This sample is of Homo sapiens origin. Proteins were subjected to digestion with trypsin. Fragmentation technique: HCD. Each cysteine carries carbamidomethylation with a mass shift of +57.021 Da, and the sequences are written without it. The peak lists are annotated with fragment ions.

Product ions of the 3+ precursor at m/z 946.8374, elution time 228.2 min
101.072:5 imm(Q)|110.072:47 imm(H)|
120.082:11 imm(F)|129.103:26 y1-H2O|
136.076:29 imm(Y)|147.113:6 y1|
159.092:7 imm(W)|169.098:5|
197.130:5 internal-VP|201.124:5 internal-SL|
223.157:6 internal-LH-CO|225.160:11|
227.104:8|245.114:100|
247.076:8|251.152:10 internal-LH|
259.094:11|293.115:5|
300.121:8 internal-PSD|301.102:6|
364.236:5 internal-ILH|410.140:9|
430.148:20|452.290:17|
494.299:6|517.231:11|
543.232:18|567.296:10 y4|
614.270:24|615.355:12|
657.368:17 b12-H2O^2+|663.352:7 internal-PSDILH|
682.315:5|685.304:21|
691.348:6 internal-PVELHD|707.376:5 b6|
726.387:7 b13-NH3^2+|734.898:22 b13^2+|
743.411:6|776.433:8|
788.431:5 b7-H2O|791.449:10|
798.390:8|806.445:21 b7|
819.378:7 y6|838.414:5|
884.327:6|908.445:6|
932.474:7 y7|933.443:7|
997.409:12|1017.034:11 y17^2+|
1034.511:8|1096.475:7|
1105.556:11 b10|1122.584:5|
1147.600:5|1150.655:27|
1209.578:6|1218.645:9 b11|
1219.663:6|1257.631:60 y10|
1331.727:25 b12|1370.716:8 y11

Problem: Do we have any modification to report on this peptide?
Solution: The answer is no.

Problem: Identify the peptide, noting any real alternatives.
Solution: KSYSLQVPSDILHLPVELHDFSWK
Posterior probability: 99%
Close rivals: none

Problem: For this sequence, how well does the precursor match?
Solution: By calculation the m/z is 946.8323, which means an error of +5.3 ppm.

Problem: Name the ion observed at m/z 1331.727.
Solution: The ion b12 gives the peak at m/z 1331.727; it corresponds to the first 12 residues (KSYSLQVPSDIL), charge 1+.

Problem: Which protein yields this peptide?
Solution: CUB domain-containing protein 1 (CDCP1, Q9H5V8), residues 426 to 449.

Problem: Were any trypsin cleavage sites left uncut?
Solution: 1 skipped, after K1.